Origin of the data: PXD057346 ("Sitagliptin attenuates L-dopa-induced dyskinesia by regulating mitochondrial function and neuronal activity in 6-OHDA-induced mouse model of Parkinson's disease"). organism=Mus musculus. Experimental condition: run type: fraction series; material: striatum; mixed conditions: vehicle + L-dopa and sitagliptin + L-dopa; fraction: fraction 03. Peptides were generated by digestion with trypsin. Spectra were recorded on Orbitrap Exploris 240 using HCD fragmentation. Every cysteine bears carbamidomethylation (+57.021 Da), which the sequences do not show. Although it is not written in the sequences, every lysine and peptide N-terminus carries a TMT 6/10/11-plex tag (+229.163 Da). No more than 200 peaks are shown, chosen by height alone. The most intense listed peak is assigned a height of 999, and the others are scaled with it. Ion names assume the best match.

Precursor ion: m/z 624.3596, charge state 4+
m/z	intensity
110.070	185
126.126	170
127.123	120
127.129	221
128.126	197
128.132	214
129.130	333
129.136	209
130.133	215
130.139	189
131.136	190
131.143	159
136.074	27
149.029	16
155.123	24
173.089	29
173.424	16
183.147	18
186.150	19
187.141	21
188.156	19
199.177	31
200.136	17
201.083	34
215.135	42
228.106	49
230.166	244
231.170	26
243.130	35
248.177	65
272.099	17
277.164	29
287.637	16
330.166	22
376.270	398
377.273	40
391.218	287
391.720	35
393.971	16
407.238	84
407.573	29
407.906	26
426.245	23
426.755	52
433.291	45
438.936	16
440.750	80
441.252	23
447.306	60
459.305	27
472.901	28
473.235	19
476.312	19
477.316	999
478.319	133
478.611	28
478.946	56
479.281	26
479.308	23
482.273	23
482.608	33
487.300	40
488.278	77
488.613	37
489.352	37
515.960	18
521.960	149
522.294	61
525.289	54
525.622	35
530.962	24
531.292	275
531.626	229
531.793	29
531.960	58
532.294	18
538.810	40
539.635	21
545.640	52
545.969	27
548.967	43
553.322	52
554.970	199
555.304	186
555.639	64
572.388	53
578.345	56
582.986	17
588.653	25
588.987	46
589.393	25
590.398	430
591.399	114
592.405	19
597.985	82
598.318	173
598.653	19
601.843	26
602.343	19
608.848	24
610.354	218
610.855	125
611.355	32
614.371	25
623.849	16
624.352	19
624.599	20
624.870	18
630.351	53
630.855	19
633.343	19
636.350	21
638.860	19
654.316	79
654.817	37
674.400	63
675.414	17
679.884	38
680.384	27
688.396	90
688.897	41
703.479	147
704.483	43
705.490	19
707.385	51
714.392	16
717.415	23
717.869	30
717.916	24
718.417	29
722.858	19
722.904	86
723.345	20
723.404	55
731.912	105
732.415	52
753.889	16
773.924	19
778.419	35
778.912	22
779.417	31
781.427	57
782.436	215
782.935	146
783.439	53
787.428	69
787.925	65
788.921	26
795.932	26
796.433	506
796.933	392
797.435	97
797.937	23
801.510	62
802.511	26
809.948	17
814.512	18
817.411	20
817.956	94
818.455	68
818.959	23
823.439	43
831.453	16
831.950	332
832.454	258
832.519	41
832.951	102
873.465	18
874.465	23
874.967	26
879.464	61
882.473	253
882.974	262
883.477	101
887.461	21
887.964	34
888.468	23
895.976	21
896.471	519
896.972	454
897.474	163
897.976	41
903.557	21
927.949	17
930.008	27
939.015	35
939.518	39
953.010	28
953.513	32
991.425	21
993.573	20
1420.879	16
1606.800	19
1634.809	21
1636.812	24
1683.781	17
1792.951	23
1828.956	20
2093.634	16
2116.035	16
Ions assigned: 376.27 y1 +K | 477.32 y2 +T | 590.40 y3 +L | 703.48 y4 +L | 832.52 y5 +E | 903.56 y6 +A | 801.51 b3 +KVD | 479.31 b4^2 +R | 610.35 b6^2 +FN[+0.9840] | 407.24 b6^3 | 638.86 b7^2 +G | 426.25 b7^3 | 688.40 b8^2 +V | 731.91 b9^2 +S | 488.28 b9^3 | 796.43 b10^2 +E | 531.29 b10^3 | 831.95 b11^2 +A | 554.97 b11^3 | 896.47 b12^2 +E | 597.99 b12^3 | 953.01 b13^2 +L | 459.31 y2-18 | 572.39 y3-18 | 814.51 y5-18 | 601.84 b6-17^2 | 630.35 b7-17^2 | 679.88 b8-17^2 | 722.90 b9-18^2 | 787.43 b10-18^2 | 823.44 b11-17^2 | 887.46 b12-18^2 | 887.96 b12-17^2 | 173.09 EA-28 internal | 187.14 LT-28 internal | 201.08 EA internal | 215.14 LT internal | 243.13 EL internal | 230.17 intact tag | 126.13 tag reporter | 127.12 tag reporter | 127.13 tag reporter | 128.13 tag reporter | 128.13 tag reporter | 129.13 tag reporter | 129.14 tag reporter | 130.13 tag reporter | 130.14 tag reporter | 131.14 tag reporter | 131.14 tag reporter | 231.17 intact tag 13C | 377.27 y1 13C | 407.57 b6^3 13C | 407.91 b6^3 13C2 | 478.32 y2 13C | 488.61 b9^3 13C | 531.63 b10^3 13C | 531.96 b10^3 13C2 | 532.29 b10^3 13C3 | 555.30 b11^3 13C | 555.64 b11^3 13C2 | 591.40 y3 13C | 592.41 y3 13C2 | 598.32 b12^3 13C | 598.65 b12^3 13C2 | 602.34 b6-17^2 13C | 610.86 b6^2 13C | 611.36 b6^2 13C2 | 630.86 b7-17^2 13C | 680.38 b8-17^2 13C | 688.90 b8^2 13C | 704.48 y4 13C | 705.49 y4 13C2 | 723.40 b9-18^2 13C | 732.42 b9^2 13C | 787.93 b10-18^2 13C | 796.93 b10^2 13C | 797.44 b10^2 13C2 | 797.94 b10^2 13C3 | 802.51 b3 13C | 832.45 b11^2 13C | 832.95 b11^2 13C2 | 888.47 b12-17^2 13C | 896.97 b12^2 13C | 897.47 b12^2 13C2 | 897.98 b12^2 13C3 | 953.51 b13^2 13C
Proposed peptide: KVDRFN[+0.9840]GVSEAELLTK
Match confidence: 0.98
Modifications: deamidation on N6
Calculated mass: 2493.4411 Da
Mass error: -12.7 ppm
Matched intensity: 70%
Protein match: G/T mismatch-specific thymine DNA glycosylase (Tdg, P56581)
Order not fixed by the main ion series: K1-D3, F5-N6